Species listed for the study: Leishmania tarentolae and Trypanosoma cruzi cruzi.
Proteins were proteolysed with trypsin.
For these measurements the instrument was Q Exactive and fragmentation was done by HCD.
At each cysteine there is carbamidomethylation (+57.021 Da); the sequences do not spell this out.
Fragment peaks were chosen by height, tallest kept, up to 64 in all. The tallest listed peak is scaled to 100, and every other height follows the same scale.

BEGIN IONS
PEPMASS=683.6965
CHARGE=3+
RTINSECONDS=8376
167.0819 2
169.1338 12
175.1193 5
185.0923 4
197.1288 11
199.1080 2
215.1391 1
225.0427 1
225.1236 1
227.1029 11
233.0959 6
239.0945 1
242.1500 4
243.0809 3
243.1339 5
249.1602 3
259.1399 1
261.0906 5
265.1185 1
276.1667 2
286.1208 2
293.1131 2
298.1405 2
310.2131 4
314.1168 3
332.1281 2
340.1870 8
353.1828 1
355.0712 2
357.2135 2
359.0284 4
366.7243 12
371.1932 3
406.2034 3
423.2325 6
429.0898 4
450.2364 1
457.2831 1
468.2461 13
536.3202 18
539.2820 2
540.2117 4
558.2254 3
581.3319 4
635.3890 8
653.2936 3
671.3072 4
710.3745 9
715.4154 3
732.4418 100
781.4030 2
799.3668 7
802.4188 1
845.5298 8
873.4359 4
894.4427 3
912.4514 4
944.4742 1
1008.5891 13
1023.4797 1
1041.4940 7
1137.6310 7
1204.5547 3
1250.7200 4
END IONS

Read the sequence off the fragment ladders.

Precursor: m/z 683.6965; charge: 3+; neutral mass: 2048.068 Da.

y ions read from the C-terminal end; the starting point is water plus a proton (19.018):
y1 175.1193: +156.1015 = R
y2 276.1667: +101.0474 = T
y3 423.2325: +147.0658 = F
y4 536.3202: +113.0877 = L/I
y5 635.3890: +99.0688 = V
y6 732.4418: +97.0528 = P
y7 845.5298: +113.0880 = L/I
y8 1008.5891: +163.0593 = Y
y9 1137.6310: +129.0419 = E
y10 1250.7200: +113.0890 = L/I
The last y ion falls 798.35 short of MH+, which corresponds to residues left unassigned

With a proton (1.007) as the starting point, the b ladder from the N-terminus reads:
b2 261.0906: +260.0833 = a gap that fits E + M (order open)
b3 332.1281: +71.0375 = A
b5 558.2254: +226.0973 = a gap that fits E + P (order open)
b6 671.3072: +113.0818 = L/I
b7 799.3668: +128.0596 = Q
b8 912.4514: +113.0846 = L/I
b9 1041.4940: +129.0426 = E
b10 1204.5547: +163.0607 = Y

From these steps alone: <260.0833>A<226.0973>LQLEYLPVLFTR. L = Leu or Ile.

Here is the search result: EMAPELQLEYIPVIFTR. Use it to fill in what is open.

EM weighs 260.083, for the gap of 260.0833.
PE weighs 226.095, for the gap of 226.0973.
The peptide's calculated mass is 2048.065 Da.

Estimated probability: 99%
Fragment assignments:
| m/z | ion |
|---|---|
| 169.13 | internal PV-CO |
| 175.12 | y1 |
| 197.13 | internal PV |
| 199.11 | internal PE-CO |
| 215.14 | internal EL-CO |
| 225.12 | internal EL-H2O |
| 227.10 | internal PE |
| 233.10 | a2 |
| 242.15 | internal LQ |
| 243.08 | b2-H2O |
| 243.13 | internal EL |
| 259.14 | y2-NH3 |
| 261.09 | b2 |
| 265.12 | internal EY-CO |
| 276.17 | y2 |
| 293.11 | internal EY |
| 298.14 | internal APE |
| 310.21 | internal IPV |
| 314.12 | b3-H2O |
| 332.13 | b3 |
| 340.19 | internal PEL |
| 353.18 | internal ELQ-H2O |
| 366.72 | y6²⁺ |
| 371.19 | internal ELQ |
| 423.23 | y3 |
| 457.28 | internal PVIF |
| 468.25 | internal PELQ |
| 536.32 | y4 |
| 540.21 | b5-H2O |
| 558.23 | b5 |
| 581.33 | internal PELQL |
| 635.39 | y5 |
| 653.29 | b6-H2O |
| 671.31 | b6 |
| 710.37 | internal PELQLE |
| 715.42 | y6-NH3 |
| 732.44 | y6 |
| 799.37 | b7 |
| 845.53 | y7 |
| 894.44 | b8-H2O |
| 912.45 | b8 |
| 1008.59 | y8 |
| 1023.48 | b9-H2O |
| 1041.49 | b9 |
| 1137.63 | y9 |
| 1204.55 | b10 |
| 1250.72 | y10 |